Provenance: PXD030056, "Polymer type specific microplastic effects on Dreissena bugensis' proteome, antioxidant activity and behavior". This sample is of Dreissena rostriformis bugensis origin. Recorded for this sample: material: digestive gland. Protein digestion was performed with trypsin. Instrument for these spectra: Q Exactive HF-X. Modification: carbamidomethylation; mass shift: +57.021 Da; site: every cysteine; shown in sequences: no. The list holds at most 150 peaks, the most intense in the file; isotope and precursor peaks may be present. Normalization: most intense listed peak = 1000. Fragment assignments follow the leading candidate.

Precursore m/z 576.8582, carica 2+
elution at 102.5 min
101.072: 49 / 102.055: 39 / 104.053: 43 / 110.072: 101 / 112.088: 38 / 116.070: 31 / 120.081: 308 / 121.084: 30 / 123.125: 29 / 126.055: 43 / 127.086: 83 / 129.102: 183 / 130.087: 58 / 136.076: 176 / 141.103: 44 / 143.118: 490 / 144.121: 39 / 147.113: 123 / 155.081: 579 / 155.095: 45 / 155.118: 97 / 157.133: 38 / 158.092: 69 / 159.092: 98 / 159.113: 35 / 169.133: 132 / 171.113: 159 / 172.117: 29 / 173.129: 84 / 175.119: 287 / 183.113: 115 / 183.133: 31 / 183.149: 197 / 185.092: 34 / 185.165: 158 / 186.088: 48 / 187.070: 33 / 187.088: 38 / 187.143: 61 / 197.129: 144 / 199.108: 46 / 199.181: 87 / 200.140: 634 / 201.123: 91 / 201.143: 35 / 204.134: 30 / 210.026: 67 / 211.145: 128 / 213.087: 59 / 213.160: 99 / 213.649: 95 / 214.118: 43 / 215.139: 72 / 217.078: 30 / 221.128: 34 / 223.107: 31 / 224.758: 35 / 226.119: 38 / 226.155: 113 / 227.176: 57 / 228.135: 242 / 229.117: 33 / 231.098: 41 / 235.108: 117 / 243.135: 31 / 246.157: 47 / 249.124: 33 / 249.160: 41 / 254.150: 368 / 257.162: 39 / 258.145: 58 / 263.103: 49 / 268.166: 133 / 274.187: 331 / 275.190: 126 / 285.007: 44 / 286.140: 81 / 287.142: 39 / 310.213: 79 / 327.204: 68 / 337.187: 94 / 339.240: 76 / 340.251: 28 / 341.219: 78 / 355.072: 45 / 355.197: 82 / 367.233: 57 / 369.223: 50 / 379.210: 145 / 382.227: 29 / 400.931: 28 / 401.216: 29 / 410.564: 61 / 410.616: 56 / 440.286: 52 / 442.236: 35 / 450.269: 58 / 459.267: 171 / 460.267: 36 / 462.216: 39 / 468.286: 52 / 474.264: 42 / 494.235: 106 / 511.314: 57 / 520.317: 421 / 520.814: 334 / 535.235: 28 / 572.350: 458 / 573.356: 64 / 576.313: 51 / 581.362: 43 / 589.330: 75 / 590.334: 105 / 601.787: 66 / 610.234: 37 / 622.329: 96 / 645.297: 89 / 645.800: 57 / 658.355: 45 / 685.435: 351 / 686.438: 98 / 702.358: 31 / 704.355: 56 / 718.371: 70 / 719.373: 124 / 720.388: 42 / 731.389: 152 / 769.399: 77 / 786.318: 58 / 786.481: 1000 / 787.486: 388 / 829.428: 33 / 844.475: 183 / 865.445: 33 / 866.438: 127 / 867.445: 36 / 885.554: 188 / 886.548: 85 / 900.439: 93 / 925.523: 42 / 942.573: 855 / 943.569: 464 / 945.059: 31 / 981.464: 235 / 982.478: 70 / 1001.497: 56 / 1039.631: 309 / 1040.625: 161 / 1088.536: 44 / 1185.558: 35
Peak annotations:
  175.119 y1
  246.157 y2
  459.267 y4
  572.350 y5
  685.435 y6
  786.481 y7
  885.554 y8
  942.573 y9
  1039.631 y10
  520.317 y10(2+)
  211.145 b2
  268.166 b3
  367.233 b4
  468.286 b5
  581.362 b6
  158.092 y1-NH3
  442.236 y4-NH3
  511.314 y10-H2O(2+)
  450.269 b5-H2O
  183.149 a2
  339.240 a4
  440.286 a5
  254.150 internal PGV
  258.145 internal GVT
  327.204 internal LNV
  341.219 internal LLN
  355.197 internal PGVT
  112.088 immonium R-NH3
  460.267 y4 isotope
  520.814 y10(2+) isotope
  573.356 y5 isotope
  686.438 y6 isotope
  787.486 y7 isotope
  943.569 y9 isotope
Proposed peptide: IPGVTLLNVAR (99%)
Elemental formula: C52H93N15O14
Calculated mass: 1151.7026 Da
Precursor error: -0.7 ppm
Intensity explained: 41%
Cleavages seen: 9 of 10
From protein: Large ribosomal subunit protein uL4 C-terminal domain-containing protein (DPMN_106586, A0A9D4QJX5)
Measured neutral mass: 1151.702 Da
Peptide ends: one end was not made by the enzyme
Residues whose order the peaks leave open: N8-V9